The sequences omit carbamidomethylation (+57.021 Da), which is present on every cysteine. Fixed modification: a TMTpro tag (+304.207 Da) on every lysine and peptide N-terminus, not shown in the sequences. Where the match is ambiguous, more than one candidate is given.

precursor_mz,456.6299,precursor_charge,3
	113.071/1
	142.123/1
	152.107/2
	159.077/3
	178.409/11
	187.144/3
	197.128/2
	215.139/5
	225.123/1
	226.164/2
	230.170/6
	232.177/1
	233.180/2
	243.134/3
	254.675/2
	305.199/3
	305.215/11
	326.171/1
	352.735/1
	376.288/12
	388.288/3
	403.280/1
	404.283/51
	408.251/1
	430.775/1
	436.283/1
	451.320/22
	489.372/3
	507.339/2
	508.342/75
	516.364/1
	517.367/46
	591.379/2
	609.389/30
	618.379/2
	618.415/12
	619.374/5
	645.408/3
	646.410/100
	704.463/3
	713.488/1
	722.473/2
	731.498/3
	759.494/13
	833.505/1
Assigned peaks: {"y1": 451.320, "y1^2": 226.164, "y2": 508.342, "y2^2": 254.675, "y3": 609.389, "y3^2": 305.199, "y4": 722.473, "b1": 404.283, "b2": 517.367, "b3": 646.410, "b4": 759.494, "y3-H2O": 591.379, "y4-H2O": 704.463, "y4-H2O^2": 352.735, "y5-H2O": 833.505, "a1": 376.288, "a2": 489.372, "a3": 618.415, "a4": 731.498, "int. TG": 159.077, "int. LT-CO": 187.144, "int. LT-H2O": 197.128, "int. LT": 215.139, "int. LE-H2O": 225.123, "int. LE": 243.134, "intact tag": 305.215}
ID: VLELTGK - 0.99
PTMs: only the fixed ones | Chemical formula: C50[13C]14H112N10[15N]4O17 | Theoretical neutral mass: 1366.8681 Da | Precursor mass error: -0.2 ppm | Intensity explained: 90% | Backbone bonds with an ion: 6 of 6 | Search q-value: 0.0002 | Protein: Glutamine amidotransferase-like class 1 domain-containing protein 3, mitochondrial (GATD3, P0DPI2) | Protein positions: 262-268 | Measured neutral mass: 1366.868 Da

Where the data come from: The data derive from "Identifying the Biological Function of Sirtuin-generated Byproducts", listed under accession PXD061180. The sample derives from Homo sapiens. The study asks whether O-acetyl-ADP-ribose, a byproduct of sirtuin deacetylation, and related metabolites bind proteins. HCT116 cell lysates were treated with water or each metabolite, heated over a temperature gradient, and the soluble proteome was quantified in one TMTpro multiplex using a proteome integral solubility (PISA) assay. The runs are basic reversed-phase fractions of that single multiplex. The sample: strain: HCT116; material: cell lysate; extract: soluble fraction after 48-58 °C heat gradient; multiplexed treatments: water control, O-acetyl-ADP-ribose, ADP-ribose, nicotinamide, NAD, AMP (1 mM each). Peptides were produced with trypsin as the protease. Run on Orbitrap Fusion Lumos, fragmented with HCD.